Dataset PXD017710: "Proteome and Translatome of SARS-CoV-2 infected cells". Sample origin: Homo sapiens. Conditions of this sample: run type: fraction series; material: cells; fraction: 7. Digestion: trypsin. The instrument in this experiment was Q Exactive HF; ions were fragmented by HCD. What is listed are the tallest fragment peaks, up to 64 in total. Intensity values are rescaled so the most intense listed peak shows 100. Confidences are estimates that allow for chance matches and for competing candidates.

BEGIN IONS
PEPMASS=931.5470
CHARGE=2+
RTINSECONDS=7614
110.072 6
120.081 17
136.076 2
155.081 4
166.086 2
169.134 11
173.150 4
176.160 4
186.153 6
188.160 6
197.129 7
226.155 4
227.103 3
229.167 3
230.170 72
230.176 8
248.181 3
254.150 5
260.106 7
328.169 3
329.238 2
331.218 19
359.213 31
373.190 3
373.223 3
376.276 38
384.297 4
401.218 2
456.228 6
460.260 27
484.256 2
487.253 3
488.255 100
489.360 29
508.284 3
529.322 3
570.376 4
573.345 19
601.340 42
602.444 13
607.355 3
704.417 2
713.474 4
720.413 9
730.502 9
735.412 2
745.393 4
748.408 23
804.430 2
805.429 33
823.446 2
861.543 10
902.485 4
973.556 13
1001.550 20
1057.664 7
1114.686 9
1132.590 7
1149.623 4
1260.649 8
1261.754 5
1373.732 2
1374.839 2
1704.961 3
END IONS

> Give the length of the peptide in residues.
12 amino acid residues.

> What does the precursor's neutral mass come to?
1861.079 Da, the result of (m/z minus 1.00728) times 2.

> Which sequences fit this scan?
- [TMT6plex]-EEIFGPVMQILK[TMT6plex] | 99%

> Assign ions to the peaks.
120.08	Imm-F
155.08	GP internal
169.13	PV-CO internal
197.13	PV internal
230.17	intact tag
254.15	GPV internal
260.11	MQ internal
328.17	PVM internal
331.22	a1
359.21	b1
373.19	MQI internal
376.28	y1
401.22	FGPV internal
456.23	PVMQ internal
460.26	a2
488.26	b2
489.36	y2
573.35	a3
601.34	b3
602.44	y3
713.47	y4-NH3
720.41	a4
730.50	y4
748.41	b4
805.43	b5
861.54	y5
902.49	b6
973.56	a7
1001.55	b7
1057.66	y7
1114.69	y8
1132.59	b8
1260.65	b9
1261.75	y9
1373.73	b10
1374.84	y10

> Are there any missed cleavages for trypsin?
None were missed.

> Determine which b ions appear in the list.
b1, b2, b3, b4, b5, b6, b7, b8, b9 and b10.

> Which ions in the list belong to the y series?
y1, y2, y3, y4, y5, y7, y8, y9 and y10.